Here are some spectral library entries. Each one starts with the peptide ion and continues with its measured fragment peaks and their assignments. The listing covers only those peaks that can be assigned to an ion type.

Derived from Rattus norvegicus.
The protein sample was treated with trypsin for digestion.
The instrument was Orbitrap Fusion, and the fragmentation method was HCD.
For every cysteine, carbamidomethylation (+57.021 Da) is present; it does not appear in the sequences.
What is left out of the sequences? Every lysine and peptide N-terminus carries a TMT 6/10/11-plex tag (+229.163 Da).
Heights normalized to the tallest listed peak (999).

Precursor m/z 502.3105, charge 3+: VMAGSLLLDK
[183.113, 12][internal SL-H2O] [199.180, 67][internal LL-CO] [201.123, 14][internal SL]
[227.175, 14][internal LL] [230.170, 289][tag ion] [301.244, 75][a1]
[329.183, 36][internal AGSL] [329.239, 190][b1] [359.249, 11][y1-NH3]
[376.276, 594][y1] [432.284, 22][a2] [460.279, 206][b2]
[473.292, 26][y2-H2O] [491.303, 789][y2] [531.316, 164][b3]
[560.345, 10][a4] [586.377, 76][y3-H2O] [588.338, 340][b4]
[604.387, 597][y3] [647.375, 254][a5] [657.359, 443][b5-H2O]
[675.370, 999][b5] [717.471, 109][y4] [760.459, 177][a6]
[770.443, 141][b6-H2O] [788.454, 448][b6] [873.542, 17][a7]
[901.538, 84][b7]
Probability: 99%